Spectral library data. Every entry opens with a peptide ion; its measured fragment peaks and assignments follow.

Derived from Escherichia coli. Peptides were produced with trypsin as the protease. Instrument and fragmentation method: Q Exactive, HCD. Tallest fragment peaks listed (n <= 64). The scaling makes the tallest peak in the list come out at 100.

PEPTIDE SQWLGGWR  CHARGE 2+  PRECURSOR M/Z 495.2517
picco 69.04: 17
picco 69.04: 2
picco 70.03: 4
picco 70.07: 8
picco 72.08: 5
picco 74.06: 5
picco 84.04: 7 "imm. Q-17"
picco 86.04: 2
picco 86.05: 3
picco 86.10: 20 "imm. L/I"
picco 96.29: 12
picco 101.07: 4 "imm. Q"
picco 105.07: 100
picco 105.08: 2
picco 110.07: 7
picco 112.09: 3 "imm. R-17"
picco 115.09: 2
picco 120.08: 2
picco 126.05: 2
picco 129.10: 4
picco 130.06: 8
picco 132.08: 4
picco 145.10: 5
picco 158.09: 7 "y1-17"
picco 159.09: 62 "imm. W"
picco 164.03: 8
picco 170.06: 3
picco 171.08: 3
picco 173.09: 3
picco 175.12: 27 "y1"
picco 181.06: 32
picco 187.09: 4
picco 188.10: 6 "a2"
picco 198.09: 5 "b2-18"
picco 199.07: 11 "b2-17"
picco 215.12: 2
picco 216.10: 79 "b2"
picco 244.11: 5 "internal GW"
picco 255.15: 5
picco 270.12: 2
picco 272.18: 10
picco 301.13: 4 "internal GGW"
picco 327.15: 2
picco 344.17: 9 "y2-17"
picco 357.15: 4
picco 384.17: 2 "b3-18"
picco 385.15: 6 "b3-17"
picco 386.22: 2
picco 401.19: 3 "y3-17"
picco 402.17: 10 "b3"
picco 414.21: 3 "internal WLGG"
picco 418.22: 5 "y3"
picco 442.73: 3
picco 443.23: 3
picco 458.21: 12 "y4-17"
picco 475.24: 68 "y4"
picco 571.30: 3 "y5-17"
picco 588.23: 3
picco 588.32: 46 "y5"
picco 739.36: 2
picco 757.37: 4 "y6-17"
picco 774.40: 55 "y6"
picco 835.40: 2
picco 885.42: 4
Confidence: confident, 99%

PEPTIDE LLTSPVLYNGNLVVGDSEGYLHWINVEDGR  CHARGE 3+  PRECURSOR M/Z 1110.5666
picco 232.14: 100 "y2"
picco 266.15: 11 "internal SPV-18"
picco 268.13: 13
picco 284.16: 34 "internal SPV"
picco 285.16: 16 "internal GNL"
picco 286.11: 12 "internal NGN"
picco 310.21: 68 "b3-18"
picco 328.22: 19 "b3"
picco 347.17: 21 "y3"
picco 367.20: 11
picco 369.25: 9 "internal LVVG"
picco 379.23: 17
picco 385.21: 11 "internal TSPV"
picco 397.24: 36 "b4-18"
picco 399.20: 16 "internal NGNL"
picco 423.30: 8
picco 445.28: 8
picco 473.28: 13 "internal PVLY"
picco 476.21: 22 "y4"
picco 480.28: 13
picco 481.23: 10
picco 498.28: 11
picco 517.24: 8
picco 545.23: 13
picco 562.26: 10
picco 563.28: 14 "y9(2+)"
picco 575.28: 17 "y5"
picco 593.37: 11 "b6-18"
picco 616.31: 9
picco 644.30: 12
picco 661.34: 8
picco 672.29: 12 "y6-17"
picco 689.32: 70 "y6"
picco 758.38: 9
picco 802.40: 69 "y7"
picco 837.90: 17 "y14(2+)"
picco 854.44: 9
picco 871.47: 8
picco 923.92: 21 "y16(2+)"
picco 972.49: 8
picco 973.45: 29 "y17(2+)"
picco 988.48: 98 "y8"
picco 1022.99: 18 "y18(2+)"
picco 1079.53: 9 "y19(2+)"
picco 1125.54: 73 "y9"
picco 1165.06: 14 "y21(2+)"
picco 1213.57: 8 "y22-17(2+)"
picco 1222.09: 14 "y22(2+)"
picco 1222.59: 23 "y22(2+) iso1"
picco 1238.63: 31 "y10"
picco 1303.63: 23 "y23(2+)"
picco 1360.16: 14 "y24(2+)"
picco 1401.69: 10 "y11"
picco 1458.23: 11 "y26(2+)"
picco 1458.71: 54 "y12"
picco 1587.76: 9 "y13"
picco 1674.79: 42 "y14"
picco 1789.81: 12 "y15"
picco 1829.82: 8 "y16-17"
picco 1846.83: 62 "y16"
picco 1928.90: 9
picco 1945.91: 53 "y17"
picco 1947.88: 23
picco 2044.98: 18 "y18"
Confidence: confident, 99%

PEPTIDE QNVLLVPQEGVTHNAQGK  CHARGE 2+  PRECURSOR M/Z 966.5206
picco 140.63: 6
picco 140.74: 4
picco 181.06: 4
picco 186.12: 5 "y2-18"
picco 198.09: 5
picco 213.16: 6 "internal VL"
picco 214.12: 8 "internal NV"
picco 225.10: 14 "b2-18"
picco 226.08: 8 "b2-17"
picco 226.12: 4 "internal PQ"
picco 227.17: 6 "internal LL"
picco 228.13: 5
picco 243.11: 36 "b2"
picco 297.15: 14
picco 314.18: 6 "a3"
picco 324.17: 16 "b3-18"
picco 325.15: 29 "b3-17"
picco 326.24: 6 "internal VLL"
picco 327.20: 15 "internal NVL"
picco 342.18: 48 "b3"
picco 355.16: 3 "internal PQE"
picco 403.23: 4 "y4"
picco 410.24: 17
picco 427.27: 4 "a4"
picco 437.25: 13 "b4-18"
picco 438.23: 37 "b4-17"
picco 440.29: 8 "internal NVLL"
picco 441.24: 4
picco 455.26: 25 "b4"
picco 509.31: 4
picco 517.27: 10 "y5"
picco 522.33: 3
picco 523.32: 6
picco 537.30: 4
picco 540.35: 6 "a5"
picco 550.34: 9 "b5-18"
picco 551.32: 15 "b5-17"
picco 554.33: 4
picco 568.34: 13 "b5"
picco 622.39: 5
picco 633.31: 8 "y12(2+)"
picco 649.40: 4 "b6-18"
picco 650.39: 6 "b6-17"
picco 654.33: 14 "y6"
picco 667.41: 5 "b6"
picco 721.36: 4
picco 731.35: 4
picco 749.36: 11
picco 755.38: 16 "y7"
picco 863.40: 11
picco 911.47: 9 "y9"
picco 934.44: 9
picco 1040.51: 5 "y10"
picco 1062.50: 10
picco 1063.49: 5
picco 1119.52: 4
picco 1137.52: 4
picco 1230.59: 4
picco 1247.62: 9 "y12-18"
picco 1248.60: 16 "y12-17"
picco 1265.62: 100 "y12"
picco 1364.69: 15 "y13"
picco 1477.77: 7 "y14"
picco 1590.86: 5 "y15"
Confidence: confident, 99%

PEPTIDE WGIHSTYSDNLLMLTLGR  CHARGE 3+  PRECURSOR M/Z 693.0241
picco 143.08: 7
picco 143.12: 5
picco 158.09: 9 "y1-17"
picco 159.09: 19 "imm. W"
picco 169.13: 9
picco 171.08: 6 "internal ST-18"
picco 175.12: 24 "y1"
picco 184.07: 5
picco 185.06: 5
picco 187.14: 10 "internal LT-28"
picco 189.09: 6 "internal ST"
picco 200.14: 7
picco 201.12: 13
picco 202.08: 7 "internal DN-28"
picco 207.11: 10
picco 212.10: 21
picco 215.11: 9 "y2-17"
picco 215.14: 9 "internal LT"
picco 217.14: 17 "internal LM-28"
picco 230.08: 22 "internal DN"
picco 232.14: 28 "y2"
picco 233.16: 6
picco 235.11: 10
picco 245.13: 12 "internal LM"
picco 258.11: 8
picco 284.16: 21
picco 308.04: 6
picco 317.11: 5 "internal SDN"
picco 328.20: 7 "y3-17"
picco 338.18: 31 "internal IHS"
picco 343.14: 14
picco 345.22: 13 "y3"
picco 346.18: 6 "internal MLT"
picco 347.17: 9
picco 446.27: 43 "y4"
picco 494.25: 11 "b4"
picco 524.23: 7 "b9(2+)"
picco 541.25: 6
picco 550.26: 12
picco 559.36: 58 "y5"
picco 572.74: 6 "b10-17(2+)"
picco 581.25: 12 "b10(2+)"
picco 615.28: 6
picco 637.79: 6 "b11(2+)"
picco 664.33: 5 "b6-18"
picco 682.32: 5 "b6"
picco 688.35: 5
picco 690.40: 100 "y6"
picco 711.35: 9
picco 759.38: 6
picco 775.91: 5
picco 803.48: 51 "y7"
picco 824.44: 5
picco 845.39: 7 "b7"
picco 874.40: 6
picco 925.48: 8
picco 1005.45: 7
picco 1047.45: 16 "b9"
picco 1095.59: 16
picco 1144.47: 6 "b10-17"
picco 1149.55: 5
picco 1161.50: 32 "b10"
picco 1208.67: 5
picco 1274.58: 11 "b11"
Confidence: confident, 99%

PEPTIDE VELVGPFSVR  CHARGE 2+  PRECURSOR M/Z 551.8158
picco 79.02: 3
picco 84.04: 13 "imm. E-18"
picco 84.08: 13
picco 86.10: 100 "imm. L/I"
picco 87.06: 4
picco 96.29: 3
picco 101.07: 6
picco 102.06: 15 "imm. E"
picco 110.07: 17
picco 112.09: 2 "imm. R-17"
picco 115.09: 3
picco 120.08: 50 "imm. F"
picco 127.09: 17 "internal GP-28"
picco 129.10: 15 "internal VG-28"
picco 130.09: 6
picco 136.08: 10
picco 140.07: 2
picco 141.10: 2
picco 143.12: 5
picco 147.11: 8
picco 155.08: 4 "internal GP"
picco 157.10: 3 "internal VG"
picco 157.13: 5
picco 158.09: 5 "y1-17"
picco 159.09: 7
picco 167.09: 4
picco 173.13: 3
picco 175.12: 24 "y1"
picco 183.11: 5
picco 185.09: 2
picco 185.16: 12 "internal LV-28"
picco 187.11: 3 "internal SV"
picco 197.13: 3
picco 199.18: 2
picco 200.14: 4
picco 201.12: 39 "a2"
picco 203.10: 8
picco 213.16: 3 "internal LV"
picco 215.14: 6 "internal EL-28"
picco 217.13: 3
picco 228.13: 3
picco 229.12: 67 "b2"
picco 231.10: 13
picco 233.16: 16
picco 240.17: 3
picco 243.13: 4 "internal EL"
picco 244.09: 3
picco 261.16: 3
picco 271.18: 2
picco 288.20: 17
picco 303.17: 3 "y5(2+)"
picco 329.13: 4
picco 330.17: 3
picco 342.20: 13 "b3"
picco 361.22: 3 "y3"
picco 508.29: 2 "y4"
picco 588.32: 3 "y5-17"
picco 601.36: 3
picco 605.34: 11 "y5"
picco 645.34: 4 "y6-17"
picco 659.38: 4
picco 662.36: 47 "y6"
picco 761.43: 24 "y7"
picco 874.51: 16 "y8"
Confidence: confident, 99%